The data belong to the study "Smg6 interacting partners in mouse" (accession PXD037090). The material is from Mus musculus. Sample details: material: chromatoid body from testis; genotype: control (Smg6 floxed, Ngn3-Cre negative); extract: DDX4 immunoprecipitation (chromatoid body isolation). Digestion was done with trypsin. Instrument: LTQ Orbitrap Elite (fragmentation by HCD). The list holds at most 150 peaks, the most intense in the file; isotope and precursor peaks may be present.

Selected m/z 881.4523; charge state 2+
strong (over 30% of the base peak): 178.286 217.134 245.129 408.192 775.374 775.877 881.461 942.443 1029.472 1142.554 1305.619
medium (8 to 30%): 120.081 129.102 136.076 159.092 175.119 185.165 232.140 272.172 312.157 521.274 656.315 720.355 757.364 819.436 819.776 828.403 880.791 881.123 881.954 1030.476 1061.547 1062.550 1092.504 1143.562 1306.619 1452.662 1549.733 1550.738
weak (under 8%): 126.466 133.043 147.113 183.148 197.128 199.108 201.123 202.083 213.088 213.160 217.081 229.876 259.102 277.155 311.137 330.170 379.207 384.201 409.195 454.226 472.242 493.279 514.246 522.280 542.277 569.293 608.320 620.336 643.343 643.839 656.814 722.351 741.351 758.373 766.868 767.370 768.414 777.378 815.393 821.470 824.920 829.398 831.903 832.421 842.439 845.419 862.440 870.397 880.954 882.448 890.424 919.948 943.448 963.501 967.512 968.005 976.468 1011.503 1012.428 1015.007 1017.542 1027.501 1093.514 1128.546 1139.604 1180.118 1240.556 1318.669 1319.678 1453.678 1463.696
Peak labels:
ion	m/z
y1 +R	175.119
y2 +G	232.140
y3 +F	379.207
y4 +Y	542.277
y5 +N	656.315
y6 +T	757.364
y7 +A	828.403
y8 +N	942.443
y9 +S	1029.472
y10 +I	1142.554
y11 +Y	1305.619
y13 +PF	1549.733
y13²⁺	775.374
y14²⁺ +I	831.903
b2 +VI	213.160
b5 +PFY	620.336
y13-NH3²⁺	766.868
a2	185.165
int(IS)	201.123
int(SN)	202.083
int(PF-CO)	217.134
int(PF)	245.129
int(YI)	277.155
int(FY)	311.137
int(PFY)	408.192
int(IPFY)	521.274
int(PFYISN)	722.351
Imm-F	120.081
Imm-Y	136.076
int(PFY) isotope	409.195
int(IPFY) isotope	522.280
y6 isotope	758.373
y13-NH3²⁺ isotope	767.370
y13²⁺ isotope	775.877
y8 isotope	943.448
y9 isotope	1030.476
y10 isotope	1143.562
y11 isotope	1306.619
y13 isotope	1550.738
Candidate: VIPFYISNATNYFGR
Probability: 99%
Modified residues: none
Molecular formula: C84H120N20O22
Calculated mass: 1760.8886 Da
Precursor error: +0.8 ppm
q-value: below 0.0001
Organism: Mus musculus
Residues the ladder does not order: P3-F4